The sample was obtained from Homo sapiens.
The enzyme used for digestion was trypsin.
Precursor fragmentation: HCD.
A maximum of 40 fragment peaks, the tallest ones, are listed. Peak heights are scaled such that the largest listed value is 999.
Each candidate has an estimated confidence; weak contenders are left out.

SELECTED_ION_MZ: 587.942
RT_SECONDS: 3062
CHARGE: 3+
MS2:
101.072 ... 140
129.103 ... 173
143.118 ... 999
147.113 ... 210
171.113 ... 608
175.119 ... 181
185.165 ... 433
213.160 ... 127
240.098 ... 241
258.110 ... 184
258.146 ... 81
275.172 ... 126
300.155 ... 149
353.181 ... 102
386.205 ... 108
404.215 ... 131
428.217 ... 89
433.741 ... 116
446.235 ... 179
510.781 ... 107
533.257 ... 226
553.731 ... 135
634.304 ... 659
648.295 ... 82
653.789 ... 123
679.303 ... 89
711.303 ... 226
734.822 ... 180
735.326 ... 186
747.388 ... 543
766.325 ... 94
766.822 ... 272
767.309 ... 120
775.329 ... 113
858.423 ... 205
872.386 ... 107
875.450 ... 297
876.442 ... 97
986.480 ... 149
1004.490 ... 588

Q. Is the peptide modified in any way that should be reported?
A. Yes, the peptide has oxidation on M8.

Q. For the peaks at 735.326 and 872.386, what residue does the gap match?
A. The gap comes to 137.060. The residue that fits is histidine (H), residue mass 137.059.

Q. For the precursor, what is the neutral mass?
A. 1760.804 Da = 3 × (m/z − 1.00728).

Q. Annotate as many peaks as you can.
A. imm Q at 101.07, y1 at 175.12, a2 at 185.17, b2 at 213.16, y4 at 446.24, y10++ at 553.73, y6 at 648.30, y12++ at 653.79, y13-CH4SO++ at 679.30, y13++ at 711.30, y7 at 735.33, y14-H2O++ at 766.33, y14-NH3++ at 766.82, y14++ at 775.33, y8 at 872.39

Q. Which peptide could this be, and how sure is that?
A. VLQDSLSM[+15.9949]HSSDSPSR (0.99)

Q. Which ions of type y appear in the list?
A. y1, y4, y6, y7, y8, y10, y12, y13 and y14.

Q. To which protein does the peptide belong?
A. Muscular LMNA-interacting protein (MLIP, Q5VWP3), residues 806 to 821.